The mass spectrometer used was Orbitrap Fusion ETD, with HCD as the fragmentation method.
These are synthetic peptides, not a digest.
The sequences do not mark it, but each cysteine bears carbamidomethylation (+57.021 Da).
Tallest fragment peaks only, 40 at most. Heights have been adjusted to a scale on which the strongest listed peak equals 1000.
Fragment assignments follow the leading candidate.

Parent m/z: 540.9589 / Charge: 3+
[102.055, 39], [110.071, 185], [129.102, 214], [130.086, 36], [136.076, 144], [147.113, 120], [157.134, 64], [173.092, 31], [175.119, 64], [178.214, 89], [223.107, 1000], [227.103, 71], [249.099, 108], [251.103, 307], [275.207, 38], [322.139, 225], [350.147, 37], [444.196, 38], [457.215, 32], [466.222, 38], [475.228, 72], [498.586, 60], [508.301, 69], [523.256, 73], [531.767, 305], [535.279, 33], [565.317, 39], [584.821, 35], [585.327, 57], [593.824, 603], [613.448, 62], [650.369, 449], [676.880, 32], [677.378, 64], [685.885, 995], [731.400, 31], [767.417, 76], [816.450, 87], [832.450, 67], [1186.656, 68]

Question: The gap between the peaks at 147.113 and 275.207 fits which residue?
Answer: A gap of 128.094 fits lysine (K), residue mass 128.095.

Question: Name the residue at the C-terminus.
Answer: Lysine, K.

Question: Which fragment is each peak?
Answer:
147.113 y1
275.207 y2
565.317 y10 2+
1186.656 y11
593.824 y11 2+
650.369 y12 2+
685.885 y13 2+
767.417 y14 2+
251.103 b2
322.139 b3
129.102 y1-H2O
130.086 y1-NH3
584.821 y11-H2O 2+
676.880 y13-H2O 2+
677.378 y13-NH3 2+
223.107 a2
535.279 prec-NH3 3+
102.055 immonium E
136.076 immonium Y

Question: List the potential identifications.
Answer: SYALGSNAEDKPIKK, high, 99%

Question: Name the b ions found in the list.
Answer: b2 and b3.